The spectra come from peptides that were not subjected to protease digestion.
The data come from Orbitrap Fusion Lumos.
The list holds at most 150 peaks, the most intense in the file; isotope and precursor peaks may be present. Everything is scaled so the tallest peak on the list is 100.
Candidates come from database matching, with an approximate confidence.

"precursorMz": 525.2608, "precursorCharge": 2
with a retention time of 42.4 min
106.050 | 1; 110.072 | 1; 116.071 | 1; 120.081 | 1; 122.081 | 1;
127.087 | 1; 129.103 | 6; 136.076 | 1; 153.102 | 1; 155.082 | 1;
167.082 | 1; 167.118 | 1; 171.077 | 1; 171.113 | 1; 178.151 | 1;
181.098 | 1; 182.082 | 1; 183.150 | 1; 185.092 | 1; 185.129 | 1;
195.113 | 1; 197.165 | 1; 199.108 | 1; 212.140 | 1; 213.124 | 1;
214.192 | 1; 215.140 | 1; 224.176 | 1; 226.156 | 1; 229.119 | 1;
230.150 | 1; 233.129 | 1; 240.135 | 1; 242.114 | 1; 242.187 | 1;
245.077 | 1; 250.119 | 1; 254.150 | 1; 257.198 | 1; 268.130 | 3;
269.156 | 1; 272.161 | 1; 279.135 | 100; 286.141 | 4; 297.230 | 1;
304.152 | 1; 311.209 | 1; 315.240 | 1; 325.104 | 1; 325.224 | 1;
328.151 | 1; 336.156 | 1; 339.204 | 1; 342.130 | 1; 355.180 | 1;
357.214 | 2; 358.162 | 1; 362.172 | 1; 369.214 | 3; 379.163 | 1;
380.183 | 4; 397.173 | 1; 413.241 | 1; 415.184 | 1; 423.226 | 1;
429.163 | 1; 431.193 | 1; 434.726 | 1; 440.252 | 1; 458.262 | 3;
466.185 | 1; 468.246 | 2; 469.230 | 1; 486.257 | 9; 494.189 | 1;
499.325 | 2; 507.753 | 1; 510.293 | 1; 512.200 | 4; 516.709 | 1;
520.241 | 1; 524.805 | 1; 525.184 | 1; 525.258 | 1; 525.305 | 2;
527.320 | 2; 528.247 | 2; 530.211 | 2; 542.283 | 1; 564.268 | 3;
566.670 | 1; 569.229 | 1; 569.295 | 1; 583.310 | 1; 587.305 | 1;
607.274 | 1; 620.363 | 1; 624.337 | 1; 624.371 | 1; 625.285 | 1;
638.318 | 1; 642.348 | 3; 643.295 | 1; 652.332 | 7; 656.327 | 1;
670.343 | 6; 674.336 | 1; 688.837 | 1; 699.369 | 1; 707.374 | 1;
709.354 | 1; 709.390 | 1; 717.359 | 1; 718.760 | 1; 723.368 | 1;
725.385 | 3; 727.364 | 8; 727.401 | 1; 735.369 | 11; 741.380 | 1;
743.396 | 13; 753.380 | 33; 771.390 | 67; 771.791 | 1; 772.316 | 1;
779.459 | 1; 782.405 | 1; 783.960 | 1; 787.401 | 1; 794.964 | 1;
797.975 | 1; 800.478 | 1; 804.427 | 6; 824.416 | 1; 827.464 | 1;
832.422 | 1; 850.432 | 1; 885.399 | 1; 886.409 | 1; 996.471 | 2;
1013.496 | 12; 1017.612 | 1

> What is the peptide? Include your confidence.
KIDEPSTPY (0.99)

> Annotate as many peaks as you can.
136.076 Y immonium, 167.082 internal-PS-H2O, 171.113 internal-TP-CO, 181.098 internal-TP-H2O, 182.082 y1, 185.092 internal-PS, 199.108 internal-TP, 214.192 a2, 224.176 b2-H2O, 229.119 internal-ID, 242.187 b2, 245.077 internal-DE, 268.130 internal-PST-H2O, 279.135 y2, 286.141 internal-PST, 339.204 b3-H2O, 342.130 internal-DEP, 357.214 b3, 358.162 internal-IDE, 362.172 y3-H2O, 380.183 y3, 415.184 internal-EPST, 429.163 internal-DEPS, 434.726 b8^2, 458.262 a4, 468.246 b4-H2O, 469.230 b4-NH3, 486.257 b4, 564.268 y5, 583.310 b5, 642.348 a6, 652.332 b6-H2O, 670.343 b6, 743.396 a7, 753.380 b7-H2O, 771.390 b7, 850.432 b8-H2O

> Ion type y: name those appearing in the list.
y1, y2, y3 and y5.

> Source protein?
Putative protein phosphatase inhibitor 2-like protein 1 (PPP1R2P1, Q96PQ5), residues 67 to 75 (other genes whose proteins hold it: 1).

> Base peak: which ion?
The peak at m/z 279.135 is assigned to y2, which represents the last 2 residues (PY), charge 1+.